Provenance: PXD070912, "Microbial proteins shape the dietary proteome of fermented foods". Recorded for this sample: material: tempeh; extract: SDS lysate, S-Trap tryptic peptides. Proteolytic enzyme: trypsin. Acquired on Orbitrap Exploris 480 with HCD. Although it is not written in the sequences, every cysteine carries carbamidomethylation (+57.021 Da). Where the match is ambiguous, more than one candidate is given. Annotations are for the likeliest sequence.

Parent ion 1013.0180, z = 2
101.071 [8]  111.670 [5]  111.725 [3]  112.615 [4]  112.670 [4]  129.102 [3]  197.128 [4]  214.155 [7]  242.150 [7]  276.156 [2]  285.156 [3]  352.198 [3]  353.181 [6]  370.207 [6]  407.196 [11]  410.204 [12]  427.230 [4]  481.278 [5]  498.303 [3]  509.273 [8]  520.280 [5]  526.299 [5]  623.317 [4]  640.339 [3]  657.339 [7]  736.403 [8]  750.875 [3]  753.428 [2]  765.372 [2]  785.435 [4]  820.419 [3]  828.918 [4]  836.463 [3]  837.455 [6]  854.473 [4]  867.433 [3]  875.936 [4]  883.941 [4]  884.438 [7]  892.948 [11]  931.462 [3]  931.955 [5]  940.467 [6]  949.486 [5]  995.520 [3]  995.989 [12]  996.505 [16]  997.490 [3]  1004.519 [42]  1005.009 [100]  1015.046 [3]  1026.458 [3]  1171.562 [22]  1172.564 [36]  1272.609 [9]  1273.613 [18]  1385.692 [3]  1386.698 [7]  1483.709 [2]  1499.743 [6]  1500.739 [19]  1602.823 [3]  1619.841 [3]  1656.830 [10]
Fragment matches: 1171.562 is y9 | 410.204 is b4-NH3 | 407.196 is y3 | 1272.609 is y10 | 736.403 is b7-NH3 | 101.071 is a1 | 509.273 is b5-NH3 | 214.155 is a2 | 242.150 is b2 | 657.339 is y5 | 353.181 is b3-NH3 | 837.455 is b8-NH3 | 1499.743 is y12 | 940.467 is y16-NH3²⁺ | 370.207 is b3 | 520.280 is y4 | 526.299 is b5 | 623.317 is b6-NH3 | 427.230 is b4 | 854.473 is b8 | 785.435 is y6 | 129.102 is y1-H2O | 836.463 is b8-H2O | 640.339 is b6 | 285.156 is internal QGV | 498.303 is a5 | 352.198 is b3-H2O | 1385.692 is y11 | 753.428 is b7 | 765.372 is internal PCEKHI | 276.156 is y2
Peptide: QLQGVNLTPCEKHIMEK (confidence 0.99)
PTMs: only the fixed ones | Molecular formula: C86H145N25O27S2 | Calculated mass: 2024.0183 Da | Precursor error: +1.5 ppm | Intensity explained: 34% | Bond coverage: 12 of 16 | Neutral mass: 2024.021 Da | Order taken from the database: Q1-L2, P9-E11, E16-K17